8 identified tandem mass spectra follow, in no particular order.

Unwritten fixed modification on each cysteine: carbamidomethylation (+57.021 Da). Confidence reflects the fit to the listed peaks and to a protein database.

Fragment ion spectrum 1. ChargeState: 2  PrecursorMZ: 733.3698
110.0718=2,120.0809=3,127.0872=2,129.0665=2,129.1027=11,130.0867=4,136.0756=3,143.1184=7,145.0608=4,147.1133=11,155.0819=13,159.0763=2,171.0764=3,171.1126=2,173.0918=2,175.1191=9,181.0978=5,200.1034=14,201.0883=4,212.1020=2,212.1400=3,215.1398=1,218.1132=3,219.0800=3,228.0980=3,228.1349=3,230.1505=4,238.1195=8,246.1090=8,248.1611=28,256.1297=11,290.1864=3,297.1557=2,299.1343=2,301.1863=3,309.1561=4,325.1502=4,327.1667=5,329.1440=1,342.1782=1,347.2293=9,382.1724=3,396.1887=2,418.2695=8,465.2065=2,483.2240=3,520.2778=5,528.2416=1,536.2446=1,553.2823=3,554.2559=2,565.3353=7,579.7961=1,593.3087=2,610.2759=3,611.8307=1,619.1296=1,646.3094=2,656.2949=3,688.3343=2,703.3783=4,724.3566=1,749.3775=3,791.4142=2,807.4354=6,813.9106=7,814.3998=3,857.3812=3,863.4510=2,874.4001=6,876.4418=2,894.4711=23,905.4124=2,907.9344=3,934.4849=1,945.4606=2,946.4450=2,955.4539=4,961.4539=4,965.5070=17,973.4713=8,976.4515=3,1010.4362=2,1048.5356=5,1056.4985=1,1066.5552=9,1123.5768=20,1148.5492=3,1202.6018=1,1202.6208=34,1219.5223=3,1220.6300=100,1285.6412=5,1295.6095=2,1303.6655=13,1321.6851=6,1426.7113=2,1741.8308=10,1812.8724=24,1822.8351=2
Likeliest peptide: SGTPGTASNQFAVTK
How sure: 99%
Other possibilities: none close
Intensity explained: 65% | Protein's organism: Sordaria macrospora
Explained peaks: 120.0809: imm F | 127.0872: int PG-CO | 129.1027: y1-H2O | 130.0867: y1-NH3 | 143.1184: int AV-CO | 145.0608: b2 | 147.1133: y1 | 155.0819: int PG | 159.0763: int GT | 171.1126: int AV | 173.0918: int TA | 218.1132: a3 | 228.0980: b3-H2O | 230.1505: y2-H2O | 238.1195: int GTP-H2O | 246.1090: b3 | 248.1611: y2 | 256.1297: int GTP | 325.1502: b4-H2O | 327.1667: int PGTA | 347.2293: y3 | 382.1724: b5-H2O | 418.2695: y4 | 483.2240: b6-H2O | 528.2416: int PGTASN | 553.2823: y11-H2O++ | 554.2559: b7-H2O | 565.3353: y5 | 807.4354: y7 | 894.4711: y8 | 965.5070: y9 | 1048.5356: y10-H2O | 1066.5552: y10 | 1123.5768: y11 | 1202.6208: y12-H2O | 1220.6300: y12 | 1303.6655: y13-H2O | 1321.6851: y13

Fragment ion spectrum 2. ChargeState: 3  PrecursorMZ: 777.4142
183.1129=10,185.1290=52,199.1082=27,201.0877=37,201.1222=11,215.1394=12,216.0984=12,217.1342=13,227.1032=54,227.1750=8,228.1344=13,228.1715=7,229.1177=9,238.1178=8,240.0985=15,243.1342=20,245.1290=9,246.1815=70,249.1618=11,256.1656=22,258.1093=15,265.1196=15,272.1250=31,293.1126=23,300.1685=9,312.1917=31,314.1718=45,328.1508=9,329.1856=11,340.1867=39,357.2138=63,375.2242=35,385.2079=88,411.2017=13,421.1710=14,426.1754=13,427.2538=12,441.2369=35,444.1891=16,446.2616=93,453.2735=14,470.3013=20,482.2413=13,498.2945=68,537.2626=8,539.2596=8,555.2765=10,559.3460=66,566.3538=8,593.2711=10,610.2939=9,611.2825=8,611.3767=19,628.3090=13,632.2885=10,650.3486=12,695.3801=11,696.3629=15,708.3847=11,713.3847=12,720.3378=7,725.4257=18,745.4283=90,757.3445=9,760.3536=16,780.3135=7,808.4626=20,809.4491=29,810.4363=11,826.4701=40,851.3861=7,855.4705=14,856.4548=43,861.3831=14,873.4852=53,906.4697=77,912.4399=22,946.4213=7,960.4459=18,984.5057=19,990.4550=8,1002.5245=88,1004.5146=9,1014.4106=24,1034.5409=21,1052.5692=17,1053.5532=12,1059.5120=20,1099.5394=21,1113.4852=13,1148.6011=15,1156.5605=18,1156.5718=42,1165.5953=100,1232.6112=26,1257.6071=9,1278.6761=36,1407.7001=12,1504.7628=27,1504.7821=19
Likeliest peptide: IAAEILNTPELYEQWLAEVK
How sure: 99%
Other possibilities: none close
Intensity explained: 72% | Protein's organism: Sordaria macrospora
Explained peaks: 185.1290: b2 | 199.1082: int TP | 201.0877: int AE | 201.1222: int EV-CO | 215.1394: int EI-CO | 216.0984: int NT | 227.1032: int PE | 227.1750: int IL | 228.1344: int LN | 228.1715: a3 | 229.1177: int EV | 240.0985: int EQ-H2O | 243.1342: int EI | 246.1815: y2 | 256.1656: b3 | 258.1093: int EQ | 265.1196: int YE-CO | 272.1250: int AAE | 293.1126: int YE | 300.1685: int WL | 314.1718: int AEI | 328.1508: int TPE | 340.1867: int PEL | 357.2138: y3-H2O | 375.2242: y3 | 385.2079: b4 | 421.1710: int YEQ | 426.1754: int EQW-H2O | 427.2538: int AEIL | 441.2369: int TPEL | 444.1891: int EQW | 446.2616: y4 | 470.3013: a5 | 498.2945: b5 | 559.3460: y5 | 611.3767: b6 | 708.3847: b7-NH3 | 725.4257: b7 | 745.4283: y6 | 760.3536: int PELYEQ | 808.4626: b8-H2O | 809.4491: b8-NH3 | 826.4701: b8 | 855.4705: y7-H2O | 856.4548: y7-NH3 | 873.4852: y7 | 984.5057: y8-H2O | 1002.5245: y8 | 1034.5409: b10-H2O | 1052.5692: b10 | 1165.5953: y9 | 1278.6761: y10 | 1407.7001: y11 | 1504.7628: y12

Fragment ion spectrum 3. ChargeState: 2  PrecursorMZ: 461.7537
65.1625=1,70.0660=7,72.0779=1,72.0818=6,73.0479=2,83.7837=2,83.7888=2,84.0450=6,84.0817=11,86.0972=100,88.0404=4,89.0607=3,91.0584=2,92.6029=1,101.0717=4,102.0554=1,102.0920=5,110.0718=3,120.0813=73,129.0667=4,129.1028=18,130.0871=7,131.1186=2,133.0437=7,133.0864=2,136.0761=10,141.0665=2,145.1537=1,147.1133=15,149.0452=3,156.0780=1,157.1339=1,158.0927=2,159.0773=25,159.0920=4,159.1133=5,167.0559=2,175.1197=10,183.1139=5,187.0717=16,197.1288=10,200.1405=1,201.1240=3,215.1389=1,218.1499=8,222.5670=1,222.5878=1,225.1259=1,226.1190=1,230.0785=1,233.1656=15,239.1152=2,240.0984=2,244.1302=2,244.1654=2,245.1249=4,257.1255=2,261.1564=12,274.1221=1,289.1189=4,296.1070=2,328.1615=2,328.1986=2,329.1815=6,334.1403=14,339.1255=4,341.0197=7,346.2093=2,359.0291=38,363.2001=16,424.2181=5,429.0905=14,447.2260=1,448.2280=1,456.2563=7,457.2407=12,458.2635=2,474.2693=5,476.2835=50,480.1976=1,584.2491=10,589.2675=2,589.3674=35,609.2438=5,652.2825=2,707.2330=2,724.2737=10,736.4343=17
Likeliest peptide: DAFLLTSR
How sure: 99%
Other possibilities: none close
Intensity explained: 52% | Protein's organism: Sordaria macrospora
Explained peaks: 86.0972: imm L/I | 88.0404: a1 | 120.0813: imm F | 158.0927: y1-NH3 | 159.0773: a2 | 175.1197: y1 | 187.0717: b2 | 197.1288: int LT-H2O | 215.1389: int LT | 245.1249: y2-NH3 | 334.1403: b3 | 363.2001: y3 | 447.2260: b4 | 476.2835: y4 | 589.3674: y5 | 736.4343: y6

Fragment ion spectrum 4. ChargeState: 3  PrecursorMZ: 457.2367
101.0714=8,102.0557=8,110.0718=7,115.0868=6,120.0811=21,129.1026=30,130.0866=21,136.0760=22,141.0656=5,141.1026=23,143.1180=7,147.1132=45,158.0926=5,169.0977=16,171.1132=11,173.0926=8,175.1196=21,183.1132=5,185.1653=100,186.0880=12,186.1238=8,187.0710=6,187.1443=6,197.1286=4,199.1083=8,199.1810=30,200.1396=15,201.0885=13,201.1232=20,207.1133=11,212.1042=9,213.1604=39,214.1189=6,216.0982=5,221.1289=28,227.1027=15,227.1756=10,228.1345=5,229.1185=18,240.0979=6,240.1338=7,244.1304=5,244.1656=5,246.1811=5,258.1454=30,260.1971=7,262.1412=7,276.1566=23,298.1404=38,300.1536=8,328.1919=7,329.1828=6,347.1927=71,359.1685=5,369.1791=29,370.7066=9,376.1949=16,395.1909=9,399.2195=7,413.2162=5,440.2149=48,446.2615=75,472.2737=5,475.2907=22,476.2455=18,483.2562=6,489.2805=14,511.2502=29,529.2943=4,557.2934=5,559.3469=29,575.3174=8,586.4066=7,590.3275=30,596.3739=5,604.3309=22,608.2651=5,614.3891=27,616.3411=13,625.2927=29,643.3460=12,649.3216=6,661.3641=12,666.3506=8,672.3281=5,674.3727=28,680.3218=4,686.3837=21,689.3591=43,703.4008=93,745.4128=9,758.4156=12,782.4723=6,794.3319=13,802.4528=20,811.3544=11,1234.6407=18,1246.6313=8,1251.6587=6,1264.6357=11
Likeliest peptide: APEAAANADIVAEK
How sure: 98%
Other possibilities: none close
Intensity explained: 38% | Protein's organism: Sordaria macrospora
Explained peaks: 102.0557: imm E | 129.1026: y1-H2O | 130.0866: y1-NH3 | 141.1026: a2 | 147.1132: y1 | 169.0977: b2 | 214.1189: int AAA | 258.1454: y2-H2O | 276.1566: y2 | 298.1404: b3 | 300.1536: int ADI | 329.1828: y3-H2O | 347.1927: y3 | 369.1791: b4 | 440.2149: b5 | 446.2615: y4 | 483.2562: a6 | 511.2502: b6 | 559.3469: y5 | 608.2651: b7-NH3 | 625.2927: b7 | 674.3727: y6 | 745.4128: y7 | 794.3319: b9-NH3 | 811.3544: b9

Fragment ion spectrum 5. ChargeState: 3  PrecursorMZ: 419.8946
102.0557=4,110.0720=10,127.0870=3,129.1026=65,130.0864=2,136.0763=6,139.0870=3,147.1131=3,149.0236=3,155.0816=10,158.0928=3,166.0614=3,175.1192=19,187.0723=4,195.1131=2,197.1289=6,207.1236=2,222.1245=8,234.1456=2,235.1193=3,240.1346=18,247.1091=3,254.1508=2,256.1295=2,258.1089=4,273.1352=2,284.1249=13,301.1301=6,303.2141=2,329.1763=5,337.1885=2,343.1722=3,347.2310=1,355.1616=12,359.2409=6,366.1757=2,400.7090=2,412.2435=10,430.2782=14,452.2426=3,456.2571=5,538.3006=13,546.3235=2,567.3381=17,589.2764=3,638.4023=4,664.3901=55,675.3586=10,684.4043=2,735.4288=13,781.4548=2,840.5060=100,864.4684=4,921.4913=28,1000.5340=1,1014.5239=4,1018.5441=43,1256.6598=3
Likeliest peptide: (-17.03)-QKPGEAPHAALR
How sure: 99%
Other possibilities: none close
Intensity explained: 52% | Protein's organism: Sordaria macrospora
Explained peaks: 102.0557: imm E | 110.0720: imm H | 127.0870: int PG-CO | 155.0816: int PG | 158.0928: y1-NH3 | 175.1192: y1 | 187.0723: int GE | 207.1236: int PH-CO | 222.1245: b2-H2O | 235.1193: int PH | 240.1346: b2 | 258.1089: int GEA | 284.1249: int PGE | 337.1885: b3 | 355.1616: int PGEA | 359.2409: y3 | 430.2782: y4 | 452.2426: y9-H2O++ | 567.3381: y5 | 589.2764: int PGEAPH | 664.3901: y6 | 735.4288: y7 | 864.4684: y8 | 921.4913: y9 | 1000.5340: y10-H2O | 1018.5441: y10

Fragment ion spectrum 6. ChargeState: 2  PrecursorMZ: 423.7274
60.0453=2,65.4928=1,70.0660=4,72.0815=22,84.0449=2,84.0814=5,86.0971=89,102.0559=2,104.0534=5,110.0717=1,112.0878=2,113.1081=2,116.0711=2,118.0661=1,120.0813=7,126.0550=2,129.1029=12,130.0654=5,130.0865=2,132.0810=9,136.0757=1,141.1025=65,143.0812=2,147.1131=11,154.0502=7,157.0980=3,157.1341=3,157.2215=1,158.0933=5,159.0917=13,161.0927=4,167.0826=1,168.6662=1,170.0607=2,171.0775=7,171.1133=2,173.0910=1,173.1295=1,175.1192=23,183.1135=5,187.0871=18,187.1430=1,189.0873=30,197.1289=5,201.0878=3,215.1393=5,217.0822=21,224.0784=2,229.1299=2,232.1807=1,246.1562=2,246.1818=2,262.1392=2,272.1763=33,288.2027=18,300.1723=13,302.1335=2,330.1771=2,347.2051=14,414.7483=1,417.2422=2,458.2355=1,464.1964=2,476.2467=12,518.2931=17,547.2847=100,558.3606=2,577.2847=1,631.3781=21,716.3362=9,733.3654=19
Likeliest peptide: LWAETAR
How sure: 99%
Other possibilities: none close
Intensity explained: 50% | Protein's organism: Sordaria macrospora
Explained peaks: 84.0449: imm E-H2O | 86.0971: imm L/I | 102.0559: imm E | 112.0878: imm R-NH3 | 158.0933: y1-NH3 | 159.0917: imm W | 173.0910: int TA | 175.1192: y1 | 201.0878: int AE | 229.1299: y2-NH3 | 246.1562: y2 | 272.1763: a2 | 300.1723: b2 | 302.1335: int AET | 330.1771: y3-NH3 | 347.2051: y3 | 458.2355: y4-H2O | 476.2467: y4 | 547.2847: y5 | 716.3362: y6-NH3 | 733.3654: y6

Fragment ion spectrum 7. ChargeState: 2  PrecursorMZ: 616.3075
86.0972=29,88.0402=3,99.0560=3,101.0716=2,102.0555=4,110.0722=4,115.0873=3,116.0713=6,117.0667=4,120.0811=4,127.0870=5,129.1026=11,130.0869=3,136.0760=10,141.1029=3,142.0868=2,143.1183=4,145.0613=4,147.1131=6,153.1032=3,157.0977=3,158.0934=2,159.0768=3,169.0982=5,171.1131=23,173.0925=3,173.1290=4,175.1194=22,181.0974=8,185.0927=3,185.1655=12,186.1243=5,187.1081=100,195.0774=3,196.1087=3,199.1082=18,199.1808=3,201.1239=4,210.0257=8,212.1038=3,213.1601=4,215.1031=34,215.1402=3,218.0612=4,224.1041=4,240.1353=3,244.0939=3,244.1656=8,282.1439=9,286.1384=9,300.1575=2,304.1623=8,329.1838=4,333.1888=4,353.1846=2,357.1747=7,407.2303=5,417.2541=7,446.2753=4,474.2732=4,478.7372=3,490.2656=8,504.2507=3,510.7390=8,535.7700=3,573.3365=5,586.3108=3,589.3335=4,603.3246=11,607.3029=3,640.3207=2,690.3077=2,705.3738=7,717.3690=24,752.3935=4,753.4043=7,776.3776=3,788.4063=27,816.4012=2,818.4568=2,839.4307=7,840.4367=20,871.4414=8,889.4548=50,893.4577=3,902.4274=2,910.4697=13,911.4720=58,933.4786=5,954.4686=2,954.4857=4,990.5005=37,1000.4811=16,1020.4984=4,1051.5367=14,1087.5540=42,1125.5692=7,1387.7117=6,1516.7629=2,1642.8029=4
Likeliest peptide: GSPTTANWIER
How sure: 99%
Other possibilities: none close
Intensity explained: 33% | Protein's organism: Sordaria macrospora
Explained peaks: 86.0972: imm L/I | 102.0555: imm E | 117.0667: a2 | 145.0613: b2 | 158.0934: y1-NH3 | 175.1194: y1 | 224.1041: b3-H2O | 282.1439: int PTT-H2O | 286.1384: int SPT | 300.1575: int PTT | 304.1623: y2 | 535.7700: y9-NH3++ | 603.3246: y4 | 607.3029: p-H2O++ | 717.3690: y5 | 788.4063: y6 | 871.4414: y7-H2O | 889.4548: y7 | 990.5005: y8 | 1087.5540: y9

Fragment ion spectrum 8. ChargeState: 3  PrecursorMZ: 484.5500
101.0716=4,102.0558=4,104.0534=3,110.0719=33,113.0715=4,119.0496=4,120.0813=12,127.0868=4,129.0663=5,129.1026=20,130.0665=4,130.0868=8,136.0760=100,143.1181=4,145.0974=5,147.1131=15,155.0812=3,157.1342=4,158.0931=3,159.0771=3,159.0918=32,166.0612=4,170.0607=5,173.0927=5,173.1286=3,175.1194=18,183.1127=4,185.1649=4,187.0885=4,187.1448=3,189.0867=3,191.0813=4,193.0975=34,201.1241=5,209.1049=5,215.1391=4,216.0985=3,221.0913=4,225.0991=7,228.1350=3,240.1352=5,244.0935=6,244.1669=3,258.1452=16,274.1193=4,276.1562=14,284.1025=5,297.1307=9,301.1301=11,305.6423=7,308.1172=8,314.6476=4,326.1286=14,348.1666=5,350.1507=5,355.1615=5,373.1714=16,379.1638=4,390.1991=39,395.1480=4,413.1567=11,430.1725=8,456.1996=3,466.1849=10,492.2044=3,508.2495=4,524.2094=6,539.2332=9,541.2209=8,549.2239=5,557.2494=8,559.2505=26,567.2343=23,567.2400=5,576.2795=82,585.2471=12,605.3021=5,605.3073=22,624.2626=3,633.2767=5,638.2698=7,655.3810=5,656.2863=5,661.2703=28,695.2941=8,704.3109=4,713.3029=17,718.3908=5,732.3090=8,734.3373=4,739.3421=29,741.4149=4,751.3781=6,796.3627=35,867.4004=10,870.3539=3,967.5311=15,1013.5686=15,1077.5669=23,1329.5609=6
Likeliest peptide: GMHSATAGYWNEK
How sure: 99%
Other possibilities: none close
Intensity explained: 67% | Protein's organism: Sordaria macrospora
Explained peaks: 101.0716: int AG-CO | 102.0558: imm E | 104.0534: imm M | 110.0719: imm H | 129.0663: int AG | 129.1026: y1-H2O | 130.0665: y2-NH3++ | 130.0868: y1-NH3 | 136.0760: imm Y | 145.0974: int AT-CO | 147.1131: y1 | 155.0812: int AT-H2O | 159.0771: int SA | 159.0918: imm W | 173.0927: int AT | 187.0885: y3-NH3++ | 193.0975: int GY-CO | 216.0985: int NE-CO | 221.0913: int GY | 225.0991: int HS | 244.0935: int NE | 258.1452: y2-H2O | 276.1562: y2 | 301.1301: int WN | 308.1172: b3-H2O | 326.1286: b3 | 350.1507: int YW | 373.1714: y3-NH3 | 390.1991: y3 | 395.1480: b4-H2O | 413.1567: b4 | 430.1725: int WNE | 466.1849: b5-H2O | 557.2494: a6 | 559.2505: y4-NH3 | 567.2343: b6-H2O | 576.2795: y4 | 585.2471: b6 | 638.2698: b7-H2O | 656.2863: b7 | 695.2941: b8-H2O | 713.3029: b8 | 739.3421: y5 | 796.3627: y6 | 867.4004: y7

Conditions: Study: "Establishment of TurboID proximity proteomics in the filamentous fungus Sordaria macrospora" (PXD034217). This one is from Sordaria macrospora. Proteins were cut into peptides with trypsin. Note that the instrument was Q Exactive HF. Fragment peaks have been charge-reduced to 1+ wherever their charge could be determined.